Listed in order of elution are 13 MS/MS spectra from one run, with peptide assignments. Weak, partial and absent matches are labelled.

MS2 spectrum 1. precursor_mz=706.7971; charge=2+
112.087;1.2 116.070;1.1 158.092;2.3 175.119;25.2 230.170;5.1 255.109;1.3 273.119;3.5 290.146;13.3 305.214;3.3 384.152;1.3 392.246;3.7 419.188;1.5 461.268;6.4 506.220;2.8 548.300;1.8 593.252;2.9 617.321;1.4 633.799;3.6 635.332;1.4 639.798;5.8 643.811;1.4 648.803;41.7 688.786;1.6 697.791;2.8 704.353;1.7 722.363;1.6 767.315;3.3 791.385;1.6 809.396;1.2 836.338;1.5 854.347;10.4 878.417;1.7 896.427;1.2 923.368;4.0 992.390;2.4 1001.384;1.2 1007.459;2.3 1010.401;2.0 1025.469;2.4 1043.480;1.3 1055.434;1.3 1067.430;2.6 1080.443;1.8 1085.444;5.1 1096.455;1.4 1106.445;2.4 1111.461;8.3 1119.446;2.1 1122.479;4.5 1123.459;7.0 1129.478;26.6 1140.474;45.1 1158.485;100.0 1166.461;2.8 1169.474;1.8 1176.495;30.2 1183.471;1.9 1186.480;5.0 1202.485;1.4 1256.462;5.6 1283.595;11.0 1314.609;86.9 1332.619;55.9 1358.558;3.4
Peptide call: (tmtpro)-SS(ph)SSSSSEDR
Assignment confidence: 0.95
Molecular formula: C44[13C]7H87N14[15N]2O28P; Taxon: Mus musculus
Matched peaks:
mz,ion
112.087,imm(R-NH3)
158.092,y_1-NH3
175.119,y_1
273.119,y_2-NH3
290.146,y_2
305.214,cleaved tag
392.246,b_1
419.188,y_3
461.268,b_2-H3PO4
506.220,y_4
548.300,b_3-H3PO4
593.252,y_5
635.332,b_4-H3PO4
697.791,precursor-H2O 2+
722.363,b_5-H3PO4
767.315,y_7
809.396,b_6-H3PO4
836.338,y_8-H2O
854.347,y_8
896.427,b_7-H3PO4
923.368,y_9-H3PO4
1025.469,b_8-H3PO4

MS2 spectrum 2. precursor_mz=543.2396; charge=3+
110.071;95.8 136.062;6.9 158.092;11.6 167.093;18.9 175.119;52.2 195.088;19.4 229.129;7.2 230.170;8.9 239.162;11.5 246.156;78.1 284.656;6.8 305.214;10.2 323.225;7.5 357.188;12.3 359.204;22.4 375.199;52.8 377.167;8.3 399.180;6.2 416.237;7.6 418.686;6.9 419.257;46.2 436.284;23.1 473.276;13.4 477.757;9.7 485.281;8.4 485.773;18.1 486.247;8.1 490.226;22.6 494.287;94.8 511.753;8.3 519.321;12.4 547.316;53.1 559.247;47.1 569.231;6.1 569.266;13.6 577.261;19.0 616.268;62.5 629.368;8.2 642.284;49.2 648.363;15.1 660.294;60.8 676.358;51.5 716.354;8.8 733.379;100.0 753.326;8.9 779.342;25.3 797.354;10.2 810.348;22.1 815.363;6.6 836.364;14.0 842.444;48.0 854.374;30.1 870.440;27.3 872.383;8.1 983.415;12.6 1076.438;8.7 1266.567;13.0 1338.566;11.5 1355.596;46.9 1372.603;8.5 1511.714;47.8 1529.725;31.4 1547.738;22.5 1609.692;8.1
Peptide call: (tmtpro)-NQEGHTS(ph)DEAR
Assignment confidence: 0.85
Other possibilities: (tmtpro)-NQEGHT(ph)SDEAR [0.10]
Molecular formula: C55[13C]7H100N19[15N]2O28P; Taxon: Mus musculus
Matched peaks (top candidate):
mz,ion
110.071,imm(H)
158.092,y_1-NH3
167.093,GH-CO internal
175.119,y_1
195.088,GH internal
229.129,y_2-NH3
246.156,y_2
305.214,cleaved tag
357.188,y_3-H2O
375.199,y_3
399.180,y_7-H3PO4 2+
419.257,b_1
486.247,b_6 2+
490.226,y_4
519.321,a_2
547.316,b_2
559.247,y_5-H3PO4
648.363,a_3
660.294,y_6-H3PO4
676.358,b_3
716.354,b_4-NH3
733.379,b_4
797.354,y_7-H3PO4
842.444,a_5
854.374,y_8-H3PO4
870.440,b_5
983.415,y_9-H3PO4

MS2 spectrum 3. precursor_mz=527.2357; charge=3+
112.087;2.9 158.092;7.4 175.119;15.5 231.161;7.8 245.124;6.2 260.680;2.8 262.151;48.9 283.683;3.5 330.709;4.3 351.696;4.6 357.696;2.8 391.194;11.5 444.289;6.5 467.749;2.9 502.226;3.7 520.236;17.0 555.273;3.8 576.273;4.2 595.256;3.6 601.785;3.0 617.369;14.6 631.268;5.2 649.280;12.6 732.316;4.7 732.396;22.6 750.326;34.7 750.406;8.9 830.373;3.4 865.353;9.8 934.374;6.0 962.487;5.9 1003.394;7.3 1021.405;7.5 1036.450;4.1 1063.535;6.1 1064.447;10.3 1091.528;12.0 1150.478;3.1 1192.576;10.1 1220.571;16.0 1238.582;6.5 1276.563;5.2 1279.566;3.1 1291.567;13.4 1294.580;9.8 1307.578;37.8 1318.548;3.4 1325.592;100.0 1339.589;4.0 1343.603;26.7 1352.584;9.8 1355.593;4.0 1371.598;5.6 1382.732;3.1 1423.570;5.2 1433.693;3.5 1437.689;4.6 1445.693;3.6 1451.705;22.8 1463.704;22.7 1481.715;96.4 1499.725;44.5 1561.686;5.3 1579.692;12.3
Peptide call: (tmtpro)-RSS(ph)DTEEESR
Assignment confidence: 0.70
Other possibilities: (tmtpro)-RS(ph)SDTEEESR [0.25]
Taxon: Mus musculus
Matched peaks (top candidate):
mz,ion
112.087,imm(R-NH3)
158.092,y_1-NH3
175.119,y_1
231.161,b_1 2+
245.124,y_2-NH3
262.151,y_2
391.194,y_3
502.226,y_4-H2O
520.236,y_4
595.256,b_7 2+
617.369,b_3-H3PO4
631.268,y_5-H2O
649.280,y_5
732.316,y_6-H2O
732.396,b_4-H3PO4
750.326,y_6
830.373,b_4
865.353,y_7
934.374,y_8-H3PO4
962.487,b_6-H3PO4
1021.405,y_9-H3PO4
1091.528,b_7-H3PO4
1220.571,b_8-H3PO4
1318.548,b_8
1579.692,precursor

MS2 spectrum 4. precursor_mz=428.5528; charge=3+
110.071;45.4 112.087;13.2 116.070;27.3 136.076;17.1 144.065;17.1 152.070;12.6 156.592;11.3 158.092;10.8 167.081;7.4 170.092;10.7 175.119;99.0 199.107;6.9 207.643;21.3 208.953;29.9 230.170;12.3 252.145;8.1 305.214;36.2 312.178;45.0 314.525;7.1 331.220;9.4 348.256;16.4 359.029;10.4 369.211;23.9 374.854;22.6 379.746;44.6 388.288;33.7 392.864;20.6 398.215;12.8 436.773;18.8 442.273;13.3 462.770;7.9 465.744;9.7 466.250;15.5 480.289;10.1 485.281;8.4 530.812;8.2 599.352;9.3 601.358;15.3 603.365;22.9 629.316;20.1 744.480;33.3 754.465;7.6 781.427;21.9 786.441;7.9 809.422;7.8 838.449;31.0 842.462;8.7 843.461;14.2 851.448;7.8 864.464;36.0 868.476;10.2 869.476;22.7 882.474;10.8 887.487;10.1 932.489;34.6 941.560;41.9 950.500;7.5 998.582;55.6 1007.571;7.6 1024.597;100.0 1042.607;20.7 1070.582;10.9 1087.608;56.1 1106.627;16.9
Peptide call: (ac)-T(ph)TSQK(tmtpro)HR
Assignment confidence: 0.50
Other possibilities: (ac)-TT(ph)SQK(tmtpro)HR [0.40]; (ac)-TTS(ph)QK(tmtpro)HR [0.10]
Taxon: Mus musculus
Matched peaks (top candidate):
mz,ion
110.071,imm(H)
112.087,imm(R-NH3)
156.592,y_2 2+
158.092,y_1-NH3
175.119,y_1
305.214,cleaved tag
312.178,y_2
436.773,y_4 2+
480.289,y_5 2+
530.812,y_6 2+
744.480,y_3
941.560,y_5-H2O
1042.607,y_6-H2O

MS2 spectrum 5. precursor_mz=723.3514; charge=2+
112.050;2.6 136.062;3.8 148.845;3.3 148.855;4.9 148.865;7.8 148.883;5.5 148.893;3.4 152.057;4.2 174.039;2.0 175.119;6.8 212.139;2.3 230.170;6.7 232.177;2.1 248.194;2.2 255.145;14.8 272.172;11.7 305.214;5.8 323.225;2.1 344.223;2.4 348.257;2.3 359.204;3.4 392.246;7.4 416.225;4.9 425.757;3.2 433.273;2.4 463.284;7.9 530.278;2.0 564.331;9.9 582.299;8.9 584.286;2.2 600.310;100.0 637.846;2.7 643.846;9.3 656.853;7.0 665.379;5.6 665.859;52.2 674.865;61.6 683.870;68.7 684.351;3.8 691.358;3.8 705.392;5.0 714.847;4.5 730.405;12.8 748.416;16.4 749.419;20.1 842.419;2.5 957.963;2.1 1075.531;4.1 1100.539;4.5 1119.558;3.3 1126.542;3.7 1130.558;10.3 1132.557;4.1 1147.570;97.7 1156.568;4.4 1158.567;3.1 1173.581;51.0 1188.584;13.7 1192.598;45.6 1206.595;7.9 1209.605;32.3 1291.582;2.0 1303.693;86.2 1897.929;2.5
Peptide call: (tmtpro)-SATTT(ph)PSGSPR
Assignment confidence: 0.98
Molecular formula: C50[13C]7H98N15[15N]2O24P; Taxon: Mus musculus
Matched peaks:
mz,ion
175.119,y_1
255.145,y_2-NH3
272.172,y_2
305.214,cleaved tag
359.204,y_3
392.246,b_1
416.225,y_4
463.284,b_2
564.331,b_3
582.299,y_6-H2O
600.310,y_6
665.379,b_4
748.416,b_5-H3PO4

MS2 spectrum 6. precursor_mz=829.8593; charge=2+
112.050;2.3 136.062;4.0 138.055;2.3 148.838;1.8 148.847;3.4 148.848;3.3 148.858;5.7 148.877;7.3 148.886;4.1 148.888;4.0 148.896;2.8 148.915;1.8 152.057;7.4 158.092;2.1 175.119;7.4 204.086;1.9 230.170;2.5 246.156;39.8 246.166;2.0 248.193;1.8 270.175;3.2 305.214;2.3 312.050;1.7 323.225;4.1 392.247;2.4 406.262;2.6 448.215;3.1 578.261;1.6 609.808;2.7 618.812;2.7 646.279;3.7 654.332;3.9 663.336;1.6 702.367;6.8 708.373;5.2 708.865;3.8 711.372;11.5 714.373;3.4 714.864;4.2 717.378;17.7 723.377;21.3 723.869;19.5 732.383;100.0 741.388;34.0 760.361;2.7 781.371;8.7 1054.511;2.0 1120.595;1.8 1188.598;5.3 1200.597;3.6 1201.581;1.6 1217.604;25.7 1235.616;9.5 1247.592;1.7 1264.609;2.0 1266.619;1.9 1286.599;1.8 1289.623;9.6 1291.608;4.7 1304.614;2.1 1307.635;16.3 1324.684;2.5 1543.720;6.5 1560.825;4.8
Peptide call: (tmtpro)-SS(ph)SRLS(ph)ESDAR
Assignment confidence: 0.30
Other possibilities: (tmtpro)-SSS(ph)RLS(ph)ESDAR [0.25]; (tmtpro)-SS(ph)S(ph)RLSESDAR [0.20]
Matched peaks (top candidate):
mz,ion
158.092,y_1-NH3
175.119,y_1
246.156,y_2
305.214,cleaved tag
392.247,b_1
448.215,y_4
646.279,b_3

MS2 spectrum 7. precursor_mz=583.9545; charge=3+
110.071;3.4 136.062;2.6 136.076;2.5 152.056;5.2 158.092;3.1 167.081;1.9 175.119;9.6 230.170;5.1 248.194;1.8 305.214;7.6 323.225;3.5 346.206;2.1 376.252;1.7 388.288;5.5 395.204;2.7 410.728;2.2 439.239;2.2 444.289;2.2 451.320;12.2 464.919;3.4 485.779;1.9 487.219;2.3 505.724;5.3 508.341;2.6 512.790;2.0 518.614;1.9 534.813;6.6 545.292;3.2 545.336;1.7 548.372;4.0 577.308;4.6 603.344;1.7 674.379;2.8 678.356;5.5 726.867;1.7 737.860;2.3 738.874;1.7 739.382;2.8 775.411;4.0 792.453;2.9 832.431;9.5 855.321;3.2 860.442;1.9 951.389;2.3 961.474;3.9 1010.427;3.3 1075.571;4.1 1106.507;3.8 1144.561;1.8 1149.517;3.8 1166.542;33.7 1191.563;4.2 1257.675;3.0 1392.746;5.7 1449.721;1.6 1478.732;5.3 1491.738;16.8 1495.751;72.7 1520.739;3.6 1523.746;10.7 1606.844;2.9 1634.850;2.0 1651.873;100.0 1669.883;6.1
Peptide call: (tmtpro)-RTEEGPTLS(ph)YGR
Assignment confidence: 0.99
Molecular formula: C65[13C]7H118N19[15N]2O27P
Matched peaks:
mz,ion
136.076,imm(Y)
158.092,y_1-NH3
175.119,y_1
305.214,cleaved tag
346.206,b_3 2+
395.204,y_3
410.728,b_4 2+
439.239,b_5 2+
545.336,b_2-NH3
577.308,y_5-H3PO4
674.379,b_3-NH3
678.356,y_6-H3PO4
739.382,b_11-H3PO4 2+
775.411,y_7-H3PO4
832.431,y_8-H3PO4
860.442,b_5-NH3
961.474,y_9-H3PO4
1075.571,b_7
1191.563,y_11-H3PO4
1257.675,b_9-H3PO4

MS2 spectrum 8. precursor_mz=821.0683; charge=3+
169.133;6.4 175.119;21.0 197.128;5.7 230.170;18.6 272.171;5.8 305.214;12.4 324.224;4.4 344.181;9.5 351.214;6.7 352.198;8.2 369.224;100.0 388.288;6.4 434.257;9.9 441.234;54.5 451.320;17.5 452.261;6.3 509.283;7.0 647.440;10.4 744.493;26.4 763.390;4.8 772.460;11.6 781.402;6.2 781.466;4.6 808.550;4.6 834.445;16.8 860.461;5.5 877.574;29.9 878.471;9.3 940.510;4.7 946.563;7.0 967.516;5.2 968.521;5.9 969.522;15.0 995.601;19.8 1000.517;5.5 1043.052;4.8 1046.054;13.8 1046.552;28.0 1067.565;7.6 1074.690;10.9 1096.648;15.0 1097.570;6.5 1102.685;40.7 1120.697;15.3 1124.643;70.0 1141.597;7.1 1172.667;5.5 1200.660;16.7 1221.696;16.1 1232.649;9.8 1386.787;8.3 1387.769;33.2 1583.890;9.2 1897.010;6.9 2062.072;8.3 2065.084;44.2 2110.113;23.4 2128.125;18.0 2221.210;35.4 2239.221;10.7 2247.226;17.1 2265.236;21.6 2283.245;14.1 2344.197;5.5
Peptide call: (tmtpro)-EK(tmtpro)EEPPS(ph)PVETT(ph)PPR
Assignment confidence: 0.90
Other possibilities: (tmtpro)-EK(tmtpro)EEPPS(ph)PVET(ph)TPPR [0.05]
Molecular formula: C89[13C]14H169N21[15N]4O39P2; Taxon: Mus musculus
Matched peaks (top candidate):
mz,ion
175.119,y_1
272.171,y_2
305.214,cleaved tag
351.214,y_3-H2O
352.198,y_3-NH3
369.224,y_3
434.257,b_1
452.261,y_4-H3PO4
878.471,y_8-H3PO4
995.601,b_3
1096.648,a_4
1124.643,b_4
1221.696,b_5
1387.769,b_7-H3PO4
1583.890,b_9-H3PO4

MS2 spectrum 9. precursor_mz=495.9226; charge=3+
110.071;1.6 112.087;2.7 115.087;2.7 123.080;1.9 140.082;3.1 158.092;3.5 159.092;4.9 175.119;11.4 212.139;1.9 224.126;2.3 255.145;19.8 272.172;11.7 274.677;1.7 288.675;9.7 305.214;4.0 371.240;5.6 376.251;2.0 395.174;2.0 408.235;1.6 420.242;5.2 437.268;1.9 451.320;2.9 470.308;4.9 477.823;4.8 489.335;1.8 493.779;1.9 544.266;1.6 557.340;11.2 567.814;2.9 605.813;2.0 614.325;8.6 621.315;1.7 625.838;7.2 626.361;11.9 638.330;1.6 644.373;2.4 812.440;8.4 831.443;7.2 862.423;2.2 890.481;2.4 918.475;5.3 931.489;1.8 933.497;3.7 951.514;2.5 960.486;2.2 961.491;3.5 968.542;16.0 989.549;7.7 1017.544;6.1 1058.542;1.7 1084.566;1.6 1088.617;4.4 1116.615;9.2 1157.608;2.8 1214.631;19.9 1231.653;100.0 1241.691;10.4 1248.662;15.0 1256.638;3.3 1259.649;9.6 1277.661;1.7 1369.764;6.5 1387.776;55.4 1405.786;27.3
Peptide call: (tmtpro)-DRWS(ph)SVVPR
Assignment confidence: 0.95
Molecular formula: C56[13C]7H102N17[15N]2O20P; Taxon: Mus musculus
Matched peaks:
mz,ion
112.087,imm(R-NH3)
158.092,y_1-NH3
159.092,imm(W)
175.119,y_1
255.145,y_2-NH3
272.172,y_2
288.675,b_2 2+
305.214,cleaved tag
371.240,y_3
420.242,b_1
470.308,y_4
557.340,y_5
626.361,y_6-H3PO4
812.440,y_7-H3PO4
831.443,b_4-H3PO4
918.475,b_5-H3PO4
968.542,y_8-H3PO4
1017.544,b_6-H3PO4
1116.615,b_7-H3PO4

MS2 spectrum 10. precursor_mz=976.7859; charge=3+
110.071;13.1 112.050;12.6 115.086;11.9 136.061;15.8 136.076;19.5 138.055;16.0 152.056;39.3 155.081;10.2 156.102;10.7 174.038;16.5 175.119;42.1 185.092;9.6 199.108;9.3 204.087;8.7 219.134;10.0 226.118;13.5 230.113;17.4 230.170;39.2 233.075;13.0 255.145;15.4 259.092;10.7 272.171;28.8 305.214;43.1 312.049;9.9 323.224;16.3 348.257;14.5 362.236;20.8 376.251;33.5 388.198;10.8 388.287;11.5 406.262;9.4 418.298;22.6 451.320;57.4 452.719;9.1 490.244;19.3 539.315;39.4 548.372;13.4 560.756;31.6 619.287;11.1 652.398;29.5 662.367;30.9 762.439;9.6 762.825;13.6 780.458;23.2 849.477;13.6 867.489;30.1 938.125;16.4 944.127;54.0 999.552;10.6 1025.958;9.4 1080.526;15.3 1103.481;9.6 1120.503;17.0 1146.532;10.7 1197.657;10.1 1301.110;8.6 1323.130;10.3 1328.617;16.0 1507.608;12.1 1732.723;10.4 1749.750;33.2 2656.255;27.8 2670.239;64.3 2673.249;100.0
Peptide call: (tmtpro)-AYLQSITPQGYS(ph)DSEERESMPR
Assignment confidence: 0.75
Other possibilities: (tmtpro)-AYLQSIT(ph)PQGYSDSEERESMPR [0.20]
Taxon: Mus musculus
Matched peaks (top candidate):
mz,ion
136.076,imm(Y)
175.119,y_1
199.108,TP internal
226.118,PQ internal
255.145,y_2-NH3
259.092,EE internal
272.171,y_2
305.214,cleaved tag
348.257,a_1
376.251,b_1
388.198,y_6 2+
452.719,y_7 2+
490.244,y_4
539.315,b_2
560.756,y_9 2+
619.287,y_5
652.398,b_3
762.825,y_13-H3PO4 2+
780.458,b_4
849.477,b_5-H2O
867.489,b_5
944.127,precursor-H3PO4 3+
1025.958,y_18-H3PO4 2+
1103.481,y_9-NH3
1120.503,y_9
1146.532,b_17-H2O 2+
1328.617,b_21-H3PO4 2+
1749.750,y_15-H3PO4
2656.255,b_21-H3PO4

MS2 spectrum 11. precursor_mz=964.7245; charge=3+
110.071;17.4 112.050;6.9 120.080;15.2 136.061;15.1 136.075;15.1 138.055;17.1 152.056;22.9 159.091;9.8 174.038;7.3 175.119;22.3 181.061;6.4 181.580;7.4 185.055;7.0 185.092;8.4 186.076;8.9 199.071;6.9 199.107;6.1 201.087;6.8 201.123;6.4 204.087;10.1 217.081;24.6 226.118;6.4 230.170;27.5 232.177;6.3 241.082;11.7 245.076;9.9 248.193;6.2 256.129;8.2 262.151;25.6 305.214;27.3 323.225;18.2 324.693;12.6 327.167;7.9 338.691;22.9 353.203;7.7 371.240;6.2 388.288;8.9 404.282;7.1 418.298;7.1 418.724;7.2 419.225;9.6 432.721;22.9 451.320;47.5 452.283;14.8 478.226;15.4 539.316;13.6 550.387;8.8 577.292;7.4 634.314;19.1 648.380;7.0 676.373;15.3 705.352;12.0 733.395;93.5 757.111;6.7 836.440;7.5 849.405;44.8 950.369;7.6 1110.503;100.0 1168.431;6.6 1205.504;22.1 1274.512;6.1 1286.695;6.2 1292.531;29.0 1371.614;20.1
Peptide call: (tmtpro)-FSHGMMDFNMSGDS(ph)DGSAGVSESR
Assignment confidence: 0.95
Molecular formula: C108[13C]7H176N31[15N]2O46PS3; Taxon: Mus musculus
Matched peaks:
mz,ion
110.071,imm(H)
120.080,imm(F)
175.119,y_1
199.071,SE-H2O internal
217.081,SE internal
262.151,y_2
305.214,cleaved tag
338.691,b_3 2+
432.721,b_5 2+
452.283,b_1
478.226,y_4
539.316,b_2
577.292,y_5
634.314,y_6
648.380,a_3
676.373,b_3
705.352,y_7
733.395,b_4
849.405,y_9
1110.503,b_7
1168.431,y_22-H2O 2+
1205.504,y_13-H3PO4
1292.531,y_14-H3PO4
1371.614,b_9

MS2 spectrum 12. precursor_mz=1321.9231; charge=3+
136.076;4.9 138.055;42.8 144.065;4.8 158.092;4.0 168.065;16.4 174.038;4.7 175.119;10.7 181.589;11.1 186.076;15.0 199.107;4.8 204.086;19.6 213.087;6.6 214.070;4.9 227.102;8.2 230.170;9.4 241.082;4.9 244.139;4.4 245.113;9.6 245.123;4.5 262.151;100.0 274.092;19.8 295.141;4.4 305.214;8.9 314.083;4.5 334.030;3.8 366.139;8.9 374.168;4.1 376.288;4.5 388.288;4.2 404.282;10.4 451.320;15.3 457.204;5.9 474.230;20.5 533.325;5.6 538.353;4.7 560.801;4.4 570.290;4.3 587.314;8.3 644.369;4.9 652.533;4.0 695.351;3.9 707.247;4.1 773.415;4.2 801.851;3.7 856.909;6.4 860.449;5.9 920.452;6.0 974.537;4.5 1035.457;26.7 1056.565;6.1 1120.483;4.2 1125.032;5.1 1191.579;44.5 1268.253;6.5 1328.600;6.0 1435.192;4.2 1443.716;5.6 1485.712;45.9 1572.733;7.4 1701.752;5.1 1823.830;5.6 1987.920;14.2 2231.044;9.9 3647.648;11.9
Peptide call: (tmtpro)-VEEEERDPQS(ph)PEFEIEEEEEM(ox)LSSVIPDSR
Assignment confidence: 0.90
Molecular formula: C157[13C]7H257N38[15N]2O69PS; Taxon: Mus musculus
Matched peaks:
mz,ion
158.092,y_1-NH3
175.119,y_1
199.107,PE-CO internal
213.087,DP internal
227.102,PE internal
244.139,y_2-H2O
245.123,y_2-NH3
262.151,y_2
305.214,cleaved tag
374.168,PEF internal
376.288,a_1
404.282,b_1
457.204,y_4-NH3
474.230,y_4
533.325,b_2
570.290,y_5-NH3
587.314,y_5
773.415,y_7
860.449,y_8
920.452,b_5
1056.565,y_10-CH4SO
1191.579,b_7
1485.712,b_10-H3PO4
1572.733,y_14-CH4SO
1987.920,b_14-H3PO4

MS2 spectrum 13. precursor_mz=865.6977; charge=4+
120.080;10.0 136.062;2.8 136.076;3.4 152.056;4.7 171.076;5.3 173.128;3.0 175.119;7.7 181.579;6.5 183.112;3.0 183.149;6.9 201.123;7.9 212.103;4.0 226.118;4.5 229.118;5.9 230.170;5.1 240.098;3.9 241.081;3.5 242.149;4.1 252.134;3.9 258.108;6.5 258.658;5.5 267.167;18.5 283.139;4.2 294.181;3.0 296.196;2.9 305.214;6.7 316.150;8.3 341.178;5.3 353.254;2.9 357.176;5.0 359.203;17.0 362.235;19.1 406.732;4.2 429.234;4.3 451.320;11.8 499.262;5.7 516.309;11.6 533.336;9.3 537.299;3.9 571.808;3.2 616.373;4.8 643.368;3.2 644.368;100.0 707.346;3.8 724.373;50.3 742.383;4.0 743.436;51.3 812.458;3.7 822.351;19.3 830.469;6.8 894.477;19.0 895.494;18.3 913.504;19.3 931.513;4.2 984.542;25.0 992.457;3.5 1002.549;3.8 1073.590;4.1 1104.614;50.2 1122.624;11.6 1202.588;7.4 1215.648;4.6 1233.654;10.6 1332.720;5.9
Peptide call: (tmtpro)-GPGQVSTAASALSLDLQEVEPLGLPQAS(ph)PSR
Assignment confidence: 0.99
Molecular formula: C140[13C]7H245N38[15N]2O53P; Taxon: Mus musculus
Matched peaks:
mz,ion
173.128,LS-CO internal
175.119,y_1
183.112,LS-H2O internal
201.123,LS internal
226.118,PQ internal
229.118,LD internal
240.098,QE-H2O internal
242.149,LQ internal
258.108,QE internal
283.139,PGQ internal
305.214,cleaved tag
316.150,SLD internal
357.176,DLQ internal
359.203,y_3
362.235,b_1
429.234,LSLD internal
499.262,y_5-H3PO4
516.309,b_3
616.373,a_4
644.368,b_4
707.346,y_13-NH3 2+
724.373,y_7-H3PO4
743.436,b_5
812.458,b_6-H2O
822.351,y_7
830.469,b_6
894.477,y_9-H3PO4
913.504,b_7-H2O
931.513,b_7
984.542,b_8-H2O
992.457,y_9
1002.549,b_8
1073.590,b_9
1104.614,y_11-H3PO4
1202.588,y_11
1233.654,y_12-H3PO4
1332.720,y_13-H3PO4

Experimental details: This sample is of Mus musculus origin. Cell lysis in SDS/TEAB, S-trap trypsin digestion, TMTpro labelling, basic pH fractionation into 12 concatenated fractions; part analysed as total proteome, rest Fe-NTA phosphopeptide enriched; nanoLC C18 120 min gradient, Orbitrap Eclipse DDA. Sample details: material: chondrocytes; extract: phosphopeptide enriched (Fe-NTA); fraction: 10. Proteins were cut into peptides with trypsin.